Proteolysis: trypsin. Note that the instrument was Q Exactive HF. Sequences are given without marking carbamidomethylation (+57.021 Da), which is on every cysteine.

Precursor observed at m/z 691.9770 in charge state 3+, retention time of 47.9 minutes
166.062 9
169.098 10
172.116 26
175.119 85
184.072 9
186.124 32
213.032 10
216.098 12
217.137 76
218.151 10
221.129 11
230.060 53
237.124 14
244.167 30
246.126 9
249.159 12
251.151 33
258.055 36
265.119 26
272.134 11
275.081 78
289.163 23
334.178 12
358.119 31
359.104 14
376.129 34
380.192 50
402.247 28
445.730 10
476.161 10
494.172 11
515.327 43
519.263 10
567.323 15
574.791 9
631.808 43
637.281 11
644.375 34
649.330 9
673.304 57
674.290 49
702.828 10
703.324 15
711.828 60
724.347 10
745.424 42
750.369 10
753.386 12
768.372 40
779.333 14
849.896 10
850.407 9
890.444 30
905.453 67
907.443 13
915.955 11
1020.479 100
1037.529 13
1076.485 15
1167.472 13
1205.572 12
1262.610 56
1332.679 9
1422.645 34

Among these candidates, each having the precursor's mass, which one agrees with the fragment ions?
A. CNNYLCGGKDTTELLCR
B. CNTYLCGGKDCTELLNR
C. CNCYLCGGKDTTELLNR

Answer: B, CNTYLCGGKDCTELLNR. For the b and y ions, the match counts are 2 for A, 17 for B and 7 for C.

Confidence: 0.99
Peaks accounted for: 175.119 is y1, 289.163 is y2, 402.247 is y3, 515.327 is y4, 644.375 is y5, 745.424 is y6, 905.453 is y7, 1020.479 is y8, 574.791 is y9^2, 1262.610 is y11, 631.808 is y11^2, 1422.645 is y12, 711.828 is y12^2, 768.372 is y13^2, 849.896 is y14^2, 275.081 is b2, 376.129 is b3, 272.134 is y2-17, 702.828 is y12-18^2, 703.324 is y12-17^2, 258.055 is b2-17, 358.119 is b3-18, 359.104 is b3-17, 186.124 is int GK, 216.098 is int NT, 237.124 is int TY-28, 265.119 is int TY